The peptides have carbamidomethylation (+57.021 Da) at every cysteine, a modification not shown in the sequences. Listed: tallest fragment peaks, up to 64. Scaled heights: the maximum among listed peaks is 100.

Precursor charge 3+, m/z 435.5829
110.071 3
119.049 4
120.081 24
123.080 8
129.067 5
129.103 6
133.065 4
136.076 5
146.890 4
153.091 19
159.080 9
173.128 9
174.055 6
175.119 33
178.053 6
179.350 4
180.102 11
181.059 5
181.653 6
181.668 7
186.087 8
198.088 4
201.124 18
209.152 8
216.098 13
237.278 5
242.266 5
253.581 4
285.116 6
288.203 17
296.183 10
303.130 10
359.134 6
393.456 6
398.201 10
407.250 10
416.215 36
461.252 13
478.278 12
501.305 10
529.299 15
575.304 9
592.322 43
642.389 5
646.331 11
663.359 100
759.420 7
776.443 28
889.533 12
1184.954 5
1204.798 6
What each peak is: 175.119 [y1 +R]; 288.203 [y2 +L]; 478.278 [y3 +W[Trp->Kynurenin]]; 592.322 [y4 +N]; 663.359 [y5 +A]; 776.443 [y6 +L]; 889.533 [y7 +L]; 201.124 [b2 +IS]; 416.215 [b4 +SQ]; 529.299 [b5 +L]; 642.389 [b6 +L]; 461.252 [y3-NH3]; 646.331 [y5-NH3]; 759.420 [y6-NH3]; 398.201 [b4-H2O]; 173.128 [a2]; 501.305 [a5]; 186.087 [internal-AN]; 198.088 [internal-SQ-H2O]; 216.098 [internal-SQ]; 303.130 [internal-SSQ]
Proposed peptide: ISSQLLANW[Trp->Kynurenin]LR
ID confidence: 90%
PTMs: oxidation to kynurenine on W9; Calculated mass: 1303.7248 Da; Cleavages seen: 8 of 10; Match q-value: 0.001; Species: Mycobacterium tuberculosis; Precursor neutral mass: 1303.727 Da; Residues the ladder does not order: I1-S2, S3-Q4

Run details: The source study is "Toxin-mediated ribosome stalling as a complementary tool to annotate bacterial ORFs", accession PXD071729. The sample was taken from Mycobacterium tuberculosis H37Rv. Protease: trypsin. Acquired on Orbitrap Eclipse.